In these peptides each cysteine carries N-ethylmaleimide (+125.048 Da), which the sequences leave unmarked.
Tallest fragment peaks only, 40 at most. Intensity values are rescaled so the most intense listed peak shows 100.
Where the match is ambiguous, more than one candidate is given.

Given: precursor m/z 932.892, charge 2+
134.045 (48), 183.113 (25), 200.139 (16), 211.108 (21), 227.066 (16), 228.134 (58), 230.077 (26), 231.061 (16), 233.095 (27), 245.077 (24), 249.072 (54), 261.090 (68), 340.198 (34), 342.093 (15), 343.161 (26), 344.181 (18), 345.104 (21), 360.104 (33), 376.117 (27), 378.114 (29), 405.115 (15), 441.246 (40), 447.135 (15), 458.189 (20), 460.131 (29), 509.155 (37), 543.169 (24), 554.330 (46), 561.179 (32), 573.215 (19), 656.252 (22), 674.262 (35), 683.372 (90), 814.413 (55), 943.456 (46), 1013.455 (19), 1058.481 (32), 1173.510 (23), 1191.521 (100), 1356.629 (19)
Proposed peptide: INDDDTPK[+114.0429]TLEMEDD
ID confidence: high, 99%
Mods: a diglycine remnant of ubiquitin on K8
Elemental formula: C74H117N19O35S
Calculated mass: 1863.7680 Da
Matched intensity: 86%
Protein match: Small ubiquitin-related modifier (smo-1, P55853)
Protein positions: 64-78
Organism: Caenorhabditis elegans
Observed mass: 1863.769 Da
Specificity: one end was not made by the enzyme
Order not fixed by the main ion series: I1-N2, P7-K8, T9-E11
Interpreted peaks: y1 +D at 134.045 | y2 +D at 249.072 | y3 +E at 378.114 | y4 +M at 509.155 | y9 at 1191.521 | b2 +IN at 228.134 | b3 +D at 343.161 | b4 +D at 458.189 | b5 +D at 573.215 | b6 +T at 674.262 | b8 +PK[+114.0429] at 1013.455 | b11 +TLE at 1356.629 | y2-H2O at 231.061 | y3-H2O at 360.104 | y9-H2O at 1173.510 | b2-NH3 at 211.108 | b6-H2O at 656.252 | a2 at 200.139 | int. ED-H2O at 227.066 | int. ND at 230.077 | int. EM-CO at 233.095 | int. ED at 245.077 | int. EM at 261.090 | int. PK[+114.0429] at 340.198 | int. TLE at 344.181 | int. NDD at 345.104 | int. MED at 376.117 | int. TPK[+114.0429] at 441.246 | int. DDDT at 447.135 | int. NDDD at 460.131 | int. PK[+114.0429]TL at 554.330 | int. PK[+114.0429]TLE at 683.372 | int. PK[+114.0429]TLEM at 814.413

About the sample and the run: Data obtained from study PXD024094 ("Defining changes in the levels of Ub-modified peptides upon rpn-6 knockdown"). Derived from Caenorhabditis elegans. Study of how proteasome loss changes ubiquitinated peptides in young adult Caenorhabditis elegans. Day-5 adult worms were fed control vector RNAi or rpn-6 RNAi, and diGly-modified peptides were enriched and quantified label-free. Sample details: material: whole worms; genotype: wild type; time: day 5 of adulthood; extract: diGly (K-ε-GG) peptide enrichment; treatment: vector RNAi (control). The protease here was trypsin. How were the spectra acquired? On Q Exactive HF, using HCD.